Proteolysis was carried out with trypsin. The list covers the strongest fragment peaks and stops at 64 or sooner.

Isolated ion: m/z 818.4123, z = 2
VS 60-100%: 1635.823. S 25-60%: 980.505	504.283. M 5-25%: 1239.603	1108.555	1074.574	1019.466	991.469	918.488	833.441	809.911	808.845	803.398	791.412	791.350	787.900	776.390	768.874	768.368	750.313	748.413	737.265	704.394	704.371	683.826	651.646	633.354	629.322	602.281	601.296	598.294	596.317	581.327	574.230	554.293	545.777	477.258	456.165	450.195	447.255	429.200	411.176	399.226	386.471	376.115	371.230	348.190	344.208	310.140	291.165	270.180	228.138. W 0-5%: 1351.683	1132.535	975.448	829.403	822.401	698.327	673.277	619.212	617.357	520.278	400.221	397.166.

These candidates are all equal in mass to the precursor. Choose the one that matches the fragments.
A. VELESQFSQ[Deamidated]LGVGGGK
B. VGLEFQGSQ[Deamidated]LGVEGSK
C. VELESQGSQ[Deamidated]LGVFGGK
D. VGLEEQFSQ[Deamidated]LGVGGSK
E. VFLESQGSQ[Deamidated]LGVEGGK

D fits best.

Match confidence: strong
Peaks accounted for:
mz,ion
291.165,y3
348.190,y4
447.255,y5
504.283,y6
617.357,y7
833.441,y9
980.505,y10
1108.555,y11
683.826,y13(2+)
768.874,y15(2+)
270.180,b3
399.226,b4
803.398,b7
1019.466,b9
1132.535,b10
545.777,y11-H2O(2+)
371.230,a4
991.469,a9
809.911,parent-NH3(2+)
1635.823,parent
429.200,int GLEE